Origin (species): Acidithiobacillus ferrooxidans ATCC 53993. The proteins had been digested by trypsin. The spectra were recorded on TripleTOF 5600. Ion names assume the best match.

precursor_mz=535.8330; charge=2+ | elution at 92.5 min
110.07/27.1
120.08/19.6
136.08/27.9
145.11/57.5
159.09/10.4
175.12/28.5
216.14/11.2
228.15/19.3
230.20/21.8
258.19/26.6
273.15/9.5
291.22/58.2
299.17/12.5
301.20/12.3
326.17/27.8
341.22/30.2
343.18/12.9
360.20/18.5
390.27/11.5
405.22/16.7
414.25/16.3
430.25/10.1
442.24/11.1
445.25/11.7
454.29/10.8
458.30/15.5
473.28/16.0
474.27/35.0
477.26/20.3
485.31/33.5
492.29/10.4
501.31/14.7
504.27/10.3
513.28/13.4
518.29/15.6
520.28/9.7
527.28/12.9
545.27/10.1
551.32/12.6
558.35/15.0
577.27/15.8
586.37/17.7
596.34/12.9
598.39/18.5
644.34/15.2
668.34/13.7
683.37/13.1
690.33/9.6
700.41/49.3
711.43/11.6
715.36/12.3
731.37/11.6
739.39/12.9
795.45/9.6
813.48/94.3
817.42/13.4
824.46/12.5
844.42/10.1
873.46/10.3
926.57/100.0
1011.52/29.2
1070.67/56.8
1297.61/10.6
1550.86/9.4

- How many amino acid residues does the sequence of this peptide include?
  Its length is 8 residues.

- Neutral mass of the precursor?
  First m/z − 1.00728, then × 2: 1069.651 Da.

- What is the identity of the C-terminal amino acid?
  Arginine (R).

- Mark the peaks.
  175.12 is y1, 360.20 is y3, 473.28 is y4, 586.37 is y5, 700.41 is y6, 813.48 is y7, 258.19 is b1, 485.31 is b3, 343.18 is y3-NH3, 683.37 is y6-NH3, 230.20 is a1, 299.17 is internal LGQ, 341.22 is internal INI

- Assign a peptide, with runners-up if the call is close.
  (itraq4)-IINILGQR
P(correct): 99%

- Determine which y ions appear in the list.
  y1, y3, y4, y5, y6 and y7.

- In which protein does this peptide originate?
  Outer membrane protein assembly factor BamD (bamD, A0A2W1K770), residues 163 to 170.

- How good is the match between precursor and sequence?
  The calculated value is m/z 535.8438, and the resulting error is -20.1 ppm.